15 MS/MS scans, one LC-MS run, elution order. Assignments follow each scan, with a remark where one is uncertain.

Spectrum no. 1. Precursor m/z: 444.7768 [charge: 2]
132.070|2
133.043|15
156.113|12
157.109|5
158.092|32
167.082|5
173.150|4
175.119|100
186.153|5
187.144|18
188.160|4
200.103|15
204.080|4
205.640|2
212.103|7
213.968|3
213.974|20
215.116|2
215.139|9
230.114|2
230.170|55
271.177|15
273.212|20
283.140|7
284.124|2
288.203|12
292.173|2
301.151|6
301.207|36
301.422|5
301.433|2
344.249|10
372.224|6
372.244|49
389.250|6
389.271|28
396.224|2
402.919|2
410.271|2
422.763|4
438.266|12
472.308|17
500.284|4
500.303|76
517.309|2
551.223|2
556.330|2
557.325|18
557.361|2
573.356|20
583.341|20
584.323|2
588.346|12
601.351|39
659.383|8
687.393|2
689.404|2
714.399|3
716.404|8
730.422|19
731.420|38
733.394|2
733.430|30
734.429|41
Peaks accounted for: 175.119 (y1 +R) | 288.203 (y2 +L) | 517.309 (y5 +SAA) | 588.346 (y6 +A) | 301.207 (b1 +(+229.16)-A) | 372.244 (b2 +A) | 601.351 (b5 +SAA) | 157.109 (y1-18) | 158.092 (y1-17) | 271.177 (y2-17) | 500.284 (y5-17) | 583.341 (b5-18) | 273.212 (a1) | 344.249 (a2) | 573.356 (a5) | 212.103 (int ASA-18) | 230.114 (int ASA) | 301.151 (int ASAA) | 230.170 (cleaved tag)
Likeliest peptide: (+229.16)-AASAALR (very weak, 30%)

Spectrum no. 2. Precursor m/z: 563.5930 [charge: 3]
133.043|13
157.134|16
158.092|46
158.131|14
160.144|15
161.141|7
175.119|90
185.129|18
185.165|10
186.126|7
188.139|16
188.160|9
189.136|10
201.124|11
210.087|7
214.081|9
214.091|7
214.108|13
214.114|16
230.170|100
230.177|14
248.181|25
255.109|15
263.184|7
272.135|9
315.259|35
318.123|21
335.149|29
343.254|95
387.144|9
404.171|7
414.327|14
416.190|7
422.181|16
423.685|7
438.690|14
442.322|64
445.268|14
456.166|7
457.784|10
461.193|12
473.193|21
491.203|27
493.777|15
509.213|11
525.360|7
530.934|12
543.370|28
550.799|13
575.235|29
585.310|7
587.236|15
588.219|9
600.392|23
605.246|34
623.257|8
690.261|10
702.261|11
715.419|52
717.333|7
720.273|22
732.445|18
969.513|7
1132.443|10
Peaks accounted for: none made
Likeliest peptide: none found

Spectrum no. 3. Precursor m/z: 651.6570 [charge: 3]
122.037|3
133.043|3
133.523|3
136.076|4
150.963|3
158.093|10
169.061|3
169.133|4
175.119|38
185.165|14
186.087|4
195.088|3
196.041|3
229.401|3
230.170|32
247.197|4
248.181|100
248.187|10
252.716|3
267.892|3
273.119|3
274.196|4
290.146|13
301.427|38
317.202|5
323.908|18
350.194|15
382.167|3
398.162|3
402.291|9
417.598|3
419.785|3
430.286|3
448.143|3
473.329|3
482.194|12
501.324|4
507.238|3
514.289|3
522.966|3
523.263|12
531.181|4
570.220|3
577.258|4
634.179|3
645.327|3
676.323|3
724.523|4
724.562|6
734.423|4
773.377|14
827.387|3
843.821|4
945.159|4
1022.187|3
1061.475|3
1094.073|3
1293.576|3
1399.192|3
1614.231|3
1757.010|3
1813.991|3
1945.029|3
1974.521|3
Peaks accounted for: 175.119 (y1 +R) | 290.146 (y2 +D) | 577.258 (y5 +SAE) | 676.323 (y6 +V) | 773.377 (y7 +P) | 317.202 (b1 +(+229.16)-S) | 430.286 (b2 +I) | 501.324 (b3 +A) | 158.093 (y1-17) | 273.119 (y2-17) | 402.291 (a2) | 473.329 (a3) | 230.170 (cleaved tag)
Likeliest peptide: (+229.16)-SIASSSM(+15.99)DRPVSAEDR (strong, 95%)

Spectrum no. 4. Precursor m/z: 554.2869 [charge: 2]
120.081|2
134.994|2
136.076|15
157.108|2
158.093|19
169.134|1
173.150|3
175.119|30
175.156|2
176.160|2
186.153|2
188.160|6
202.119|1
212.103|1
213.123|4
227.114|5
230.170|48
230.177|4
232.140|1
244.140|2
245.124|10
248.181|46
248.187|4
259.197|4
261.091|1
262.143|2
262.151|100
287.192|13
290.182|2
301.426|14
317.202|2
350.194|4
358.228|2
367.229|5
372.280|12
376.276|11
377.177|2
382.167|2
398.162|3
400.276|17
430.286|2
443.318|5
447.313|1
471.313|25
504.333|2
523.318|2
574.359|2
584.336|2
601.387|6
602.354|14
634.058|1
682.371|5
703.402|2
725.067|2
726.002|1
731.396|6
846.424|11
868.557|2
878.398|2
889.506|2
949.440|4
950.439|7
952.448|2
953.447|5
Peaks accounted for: 175.119 (y1 +R) | 262.151 (y2 +S) | 377.177 (y3 +D) | 287.192 (b1 +(+229.16)-G) | 400.276 (b2 +L) | 471.313 (b3 +A) | 602.354 (b4 +M) | 731.396 (b5 +E) | 846.424 (b6 +D) | 157.108 (y1-18) | 158.093 (y1-17) | 244.140 (y2-18) | 245.124 (y2-17) | 259.197 (a1) | 372.280 (a2) | 443.318 (a3) | 574.359 (a4) | 703.402 (a5) | 261.091 (int ME) | 230.170 (cleaved tag)
Likeliest peptide: (+229.16)-GLAMEDSR (strong, 95%)

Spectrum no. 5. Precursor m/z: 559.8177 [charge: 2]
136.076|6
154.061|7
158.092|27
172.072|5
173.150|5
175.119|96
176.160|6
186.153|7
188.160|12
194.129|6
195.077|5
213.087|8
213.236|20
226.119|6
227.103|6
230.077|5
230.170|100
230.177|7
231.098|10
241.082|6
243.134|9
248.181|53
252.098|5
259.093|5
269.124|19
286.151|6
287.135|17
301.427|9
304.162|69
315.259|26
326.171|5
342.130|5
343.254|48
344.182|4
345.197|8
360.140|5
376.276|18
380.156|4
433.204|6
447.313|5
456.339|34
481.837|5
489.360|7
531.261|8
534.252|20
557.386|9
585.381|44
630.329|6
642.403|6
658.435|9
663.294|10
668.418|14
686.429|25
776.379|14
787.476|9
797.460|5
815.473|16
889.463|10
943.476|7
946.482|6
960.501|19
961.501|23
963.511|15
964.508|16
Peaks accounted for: 175.119 (y1 +R) | 304.162 (y2 +E) | 433.204 (y3 +E) | 534.252 (y4 +T) | 663.294 (y5 +E) | 776.379 (y6 +L) | 343.254 (b1 +(+229.16)-L) | 456.339 (b2 +L) | 585.381 (b3 +E) | 686.429 (b4 +T) | 815.473 (b5 +E) | 158.092 (y1-17) | 286.151 (y2-18) | 287.135 (y2-17) | 668.418 (b4-18) | 797.460 (b5-18) | 315.259 (a1) | 557.386 (a3) | 658.435 (a4) | 787.476 (a5) | 213.087 (int ET-18) | 231.098 (int ET) | 241.082 (int EE-18) | 243.134 (int LE) | 259.093 (int EE) | 326.171 (int LET-18) | 342.130 (int ETE-18) | 344.182 (int LET) | 360.140 (int ETE) | 230.170 (cleaved tag)
Likeliest peptide: (+229.16)-LLETEER (strong, 90%)

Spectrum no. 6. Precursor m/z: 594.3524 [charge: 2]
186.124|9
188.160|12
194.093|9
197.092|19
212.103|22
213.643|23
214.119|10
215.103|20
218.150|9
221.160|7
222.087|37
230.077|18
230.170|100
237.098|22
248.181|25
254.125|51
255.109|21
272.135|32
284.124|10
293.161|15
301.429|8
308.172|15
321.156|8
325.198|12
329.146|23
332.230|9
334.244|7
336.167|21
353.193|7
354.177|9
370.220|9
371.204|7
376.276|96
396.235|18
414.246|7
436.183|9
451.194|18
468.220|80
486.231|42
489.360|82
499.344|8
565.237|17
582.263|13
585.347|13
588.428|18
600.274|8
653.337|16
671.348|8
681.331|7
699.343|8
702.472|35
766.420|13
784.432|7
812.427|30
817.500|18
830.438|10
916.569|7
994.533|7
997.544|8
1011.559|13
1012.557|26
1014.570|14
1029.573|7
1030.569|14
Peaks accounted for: none made
Likeliest peptide: none found

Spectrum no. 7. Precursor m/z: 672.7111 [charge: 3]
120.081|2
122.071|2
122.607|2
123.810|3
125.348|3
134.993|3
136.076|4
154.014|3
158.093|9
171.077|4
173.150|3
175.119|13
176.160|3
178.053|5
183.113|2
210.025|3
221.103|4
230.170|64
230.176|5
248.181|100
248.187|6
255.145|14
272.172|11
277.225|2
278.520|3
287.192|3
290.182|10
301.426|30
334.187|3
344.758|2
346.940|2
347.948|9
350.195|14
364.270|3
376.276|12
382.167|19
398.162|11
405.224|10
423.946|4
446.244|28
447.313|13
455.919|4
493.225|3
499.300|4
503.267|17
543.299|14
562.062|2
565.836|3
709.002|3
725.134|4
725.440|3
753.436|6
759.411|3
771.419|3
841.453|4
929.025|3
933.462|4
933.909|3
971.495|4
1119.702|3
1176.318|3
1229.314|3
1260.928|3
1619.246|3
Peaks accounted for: 175.119 (y1 +R) | 272.172 (y2 +P) | 499.300 (y4 +VQ) | 350.195 (y6(2+) +AE) | 841.453 (y8 +AA) | 287.192 (b1 +(+229.16)-G) | 503.267 (b3 +TD) | 759.411 (b11(2+)) | 158.093 (y1-17) | 255.145 (y2-17) | 230.170 (cleaved tag)
Likeliest peptide: (+229.16)-GTDSK(+229.16)VEAAAEVQPR (strong, 85%)

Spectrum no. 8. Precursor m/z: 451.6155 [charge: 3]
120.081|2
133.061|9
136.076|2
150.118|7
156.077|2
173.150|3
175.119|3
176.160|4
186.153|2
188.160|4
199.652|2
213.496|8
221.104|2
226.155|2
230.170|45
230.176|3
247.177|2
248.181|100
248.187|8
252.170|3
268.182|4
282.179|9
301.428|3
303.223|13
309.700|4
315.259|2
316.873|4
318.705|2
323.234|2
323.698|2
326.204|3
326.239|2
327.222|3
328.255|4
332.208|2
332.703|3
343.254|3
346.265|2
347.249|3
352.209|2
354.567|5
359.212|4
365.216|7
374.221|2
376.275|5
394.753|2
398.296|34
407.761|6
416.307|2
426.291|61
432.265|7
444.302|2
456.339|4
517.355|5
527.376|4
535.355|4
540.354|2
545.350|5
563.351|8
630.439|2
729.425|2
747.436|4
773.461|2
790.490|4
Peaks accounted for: none made
Likeliest peptide: unidentified

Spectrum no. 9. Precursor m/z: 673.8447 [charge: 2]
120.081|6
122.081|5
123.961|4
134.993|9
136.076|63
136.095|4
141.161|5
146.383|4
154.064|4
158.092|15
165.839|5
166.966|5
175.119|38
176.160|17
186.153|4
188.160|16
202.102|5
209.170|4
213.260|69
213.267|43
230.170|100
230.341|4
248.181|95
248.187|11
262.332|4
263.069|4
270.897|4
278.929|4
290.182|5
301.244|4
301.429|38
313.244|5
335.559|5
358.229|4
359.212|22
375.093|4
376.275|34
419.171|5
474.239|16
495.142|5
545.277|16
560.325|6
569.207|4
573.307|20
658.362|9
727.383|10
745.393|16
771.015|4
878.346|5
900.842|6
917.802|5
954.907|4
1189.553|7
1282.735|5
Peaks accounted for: 175.119 (y1 +R) | 359.212 (b1 +(+229.16)-E) | 474.239 (b2 +D) | 545.277 (b3 +A) | 658.362 (b4 +I) | 745.393 (b5 +S) | 158.092 (y1-17) | 727.383 (b5-18) | 136.076 (immonium Y) | 230.170 (cleaved tag)
Likeliest peptide: (+229.16)-EDAISYYTR (moderate, 80%)

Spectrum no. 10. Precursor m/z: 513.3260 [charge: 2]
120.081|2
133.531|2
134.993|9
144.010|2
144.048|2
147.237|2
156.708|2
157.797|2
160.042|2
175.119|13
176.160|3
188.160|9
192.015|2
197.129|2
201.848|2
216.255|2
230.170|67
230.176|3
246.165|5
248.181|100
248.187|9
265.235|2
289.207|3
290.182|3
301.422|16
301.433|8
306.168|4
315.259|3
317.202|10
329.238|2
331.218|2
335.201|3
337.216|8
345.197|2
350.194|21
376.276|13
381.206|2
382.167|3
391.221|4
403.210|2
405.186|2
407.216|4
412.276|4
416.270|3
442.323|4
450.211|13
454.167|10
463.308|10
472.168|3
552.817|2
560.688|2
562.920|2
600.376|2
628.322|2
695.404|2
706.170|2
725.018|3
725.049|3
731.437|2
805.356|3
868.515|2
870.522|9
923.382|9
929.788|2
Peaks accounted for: none made
Likeliest peptide: unassigned

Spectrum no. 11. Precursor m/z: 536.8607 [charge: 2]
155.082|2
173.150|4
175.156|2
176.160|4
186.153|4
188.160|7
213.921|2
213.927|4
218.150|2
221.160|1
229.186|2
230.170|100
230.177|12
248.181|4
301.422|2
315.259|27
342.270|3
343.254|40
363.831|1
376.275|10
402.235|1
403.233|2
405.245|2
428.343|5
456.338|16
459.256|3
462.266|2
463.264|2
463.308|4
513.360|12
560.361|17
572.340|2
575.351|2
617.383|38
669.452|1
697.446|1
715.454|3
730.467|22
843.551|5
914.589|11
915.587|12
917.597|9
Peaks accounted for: none made
Likeliest peptide: no confident match

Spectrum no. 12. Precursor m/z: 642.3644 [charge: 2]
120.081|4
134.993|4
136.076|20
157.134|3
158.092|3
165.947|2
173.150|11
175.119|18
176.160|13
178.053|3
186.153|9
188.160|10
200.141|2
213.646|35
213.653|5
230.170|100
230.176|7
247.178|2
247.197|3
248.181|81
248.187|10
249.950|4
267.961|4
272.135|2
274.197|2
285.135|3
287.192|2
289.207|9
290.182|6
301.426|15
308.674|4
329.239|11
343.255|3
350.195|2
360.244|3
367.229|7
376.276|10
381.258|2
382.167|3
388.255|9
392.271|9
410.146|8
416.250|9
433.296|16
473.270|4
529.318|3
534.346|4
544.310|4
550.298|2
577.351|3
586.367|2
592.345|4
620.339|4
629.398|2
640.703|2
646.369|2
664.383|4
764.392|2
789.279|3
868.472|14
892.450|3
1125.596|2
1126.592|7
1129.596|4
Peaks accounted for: none made
Likeliest peptide: unassigned

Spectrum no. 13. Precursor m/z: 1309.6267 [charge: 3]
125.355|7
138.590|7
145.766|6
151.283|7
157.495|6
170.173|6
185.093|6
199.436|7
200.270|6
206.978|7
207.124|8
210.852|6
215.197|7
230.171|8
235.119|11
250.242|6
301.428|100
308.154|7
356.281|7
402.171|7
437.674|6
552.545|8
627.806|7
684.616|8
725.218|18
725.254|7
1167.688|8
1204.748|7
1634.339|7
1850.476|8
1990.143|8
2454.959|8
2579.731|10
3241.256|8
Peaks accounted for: none made
Likeliest peptide: none found

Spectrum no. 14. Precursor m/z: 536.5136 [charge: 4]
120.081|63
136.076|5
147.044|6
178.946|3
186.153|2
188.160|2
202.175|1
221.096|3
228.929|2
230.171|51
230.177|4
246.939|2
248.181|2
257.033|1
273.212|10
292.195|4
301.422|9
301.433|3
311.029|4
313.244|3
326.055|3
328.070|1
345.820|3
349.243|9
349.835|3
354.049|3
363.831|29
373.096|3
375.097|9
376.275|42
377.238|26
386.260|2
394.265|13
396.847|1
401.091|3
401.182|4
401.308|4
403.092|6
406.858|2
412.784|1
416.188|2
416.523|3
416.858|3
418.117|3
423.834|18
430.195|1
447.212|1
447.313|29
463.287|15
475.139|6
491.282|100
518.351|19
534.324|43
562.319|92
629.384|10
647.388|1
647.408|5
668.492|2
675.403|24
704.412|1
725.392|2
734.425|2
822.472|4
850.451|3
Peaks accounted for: none made
Likeliest peptide: unknown

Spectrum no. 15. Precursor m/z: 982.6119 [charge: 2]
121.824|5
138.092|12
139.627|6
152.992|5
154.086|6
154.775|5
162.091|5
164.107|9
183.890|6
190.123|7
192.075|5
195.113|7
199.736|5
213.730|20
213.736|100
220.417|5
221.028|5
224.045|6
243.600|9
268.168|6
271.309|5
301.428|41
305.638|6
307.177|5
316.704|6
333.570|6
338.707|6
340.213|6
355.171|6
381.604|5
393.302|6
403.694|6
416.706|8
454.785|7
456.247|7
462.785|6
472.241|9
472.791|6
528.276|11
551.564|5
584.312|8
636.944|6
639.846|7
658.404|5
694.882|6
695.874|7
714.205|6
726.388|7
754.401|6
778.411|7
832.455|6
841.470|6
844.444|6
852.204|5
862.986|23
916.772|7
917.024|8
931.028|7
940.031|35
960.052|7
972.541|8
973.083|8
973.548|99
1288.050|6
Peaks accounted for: none made
Likeliest peptide: none found

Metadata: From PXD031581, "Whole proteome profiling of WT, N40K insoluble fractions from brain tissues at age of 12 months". Organism: Mus musculus. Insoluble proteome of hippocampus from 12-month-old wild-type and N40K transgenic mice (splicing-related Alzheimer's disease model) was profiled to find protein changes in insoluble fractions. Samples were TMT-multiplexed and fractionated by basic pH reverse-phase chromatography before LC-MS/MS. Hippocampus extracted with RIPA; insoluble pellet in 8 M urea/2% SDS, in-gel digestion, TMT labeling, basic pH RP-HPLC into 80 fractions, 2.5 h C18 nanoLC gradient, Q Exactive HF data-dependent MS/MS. Digested with trypsin. The fragmentation method was HCD, and the measurements were made on Q Exactive HF.